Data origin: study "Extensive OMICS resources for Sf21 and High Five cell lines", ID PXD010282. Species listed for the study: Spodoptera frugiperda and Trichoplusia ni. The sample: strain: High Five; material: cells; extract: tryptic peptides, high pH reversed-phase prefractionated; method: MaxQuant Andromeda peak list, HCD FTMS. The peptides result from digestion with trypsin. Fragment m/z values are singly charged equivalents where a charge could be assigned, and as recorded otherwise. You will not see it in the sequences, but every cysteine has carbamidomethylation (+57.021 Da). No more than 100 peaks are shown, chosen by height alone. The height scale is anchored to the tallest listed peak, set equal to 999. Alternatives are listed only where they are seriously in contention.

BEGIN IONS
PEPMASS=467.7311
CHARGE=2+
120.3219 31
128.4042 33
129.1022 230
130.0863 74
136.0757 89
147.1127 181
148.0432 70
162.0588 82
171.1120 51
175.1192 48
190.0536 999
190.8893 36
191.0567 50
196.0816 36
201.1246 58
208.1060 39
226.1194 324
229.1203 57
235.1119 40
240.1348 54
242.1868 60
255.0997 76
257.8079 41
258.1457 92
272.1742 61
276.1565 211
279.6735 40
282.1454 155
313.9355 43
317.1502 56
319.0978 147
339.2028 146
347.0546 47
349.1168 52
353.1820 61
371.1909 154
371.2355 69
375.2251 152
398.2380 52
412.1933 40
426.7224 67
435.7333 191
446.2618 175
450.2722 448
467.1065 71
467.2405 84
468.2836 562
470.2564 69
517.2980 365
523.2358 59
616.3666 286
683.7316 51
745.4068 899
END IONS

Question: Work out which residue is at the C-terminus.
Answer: Lysine [K].

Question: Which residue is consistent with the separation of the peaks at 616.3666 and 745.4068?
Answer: Measured gap 129.0402 versus residue mass 129.0426: a match to glutamate (E).

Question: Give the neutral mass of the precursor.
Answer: M = (m/z − 1.00728) × 2 = 933.448 Da.

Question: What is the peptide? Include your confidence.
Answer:
- (ac)-M(ox)EVAAVEK - 99%

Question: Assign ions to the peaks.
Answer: y1-H2O 129.1022 | y1-NH3 130.0863 | y1 147.1127 | a1 162.0588 | int. VA 171.1120 | b1 190.0536 | b1 iso1 191.0567 | int. EV-CO 201.1246 | int. EV 229.1203 | b2-CH4SO 255.0997 | y2-H2O 258.1457 | y2 276.1565 | b2 319.0978 | int. EVAA 371.1909 | y3 375.2251 | precursor-CH4SO 2+ 435.7333 | y4 446.2618 | y5 517.2980 | y6 616.3666 | y7 745.4068

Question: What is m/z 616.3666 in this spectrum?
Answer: The ion observed at m/z 616.3666 is y6. It represents the last 6 residues (VAAVEK), charge 1+.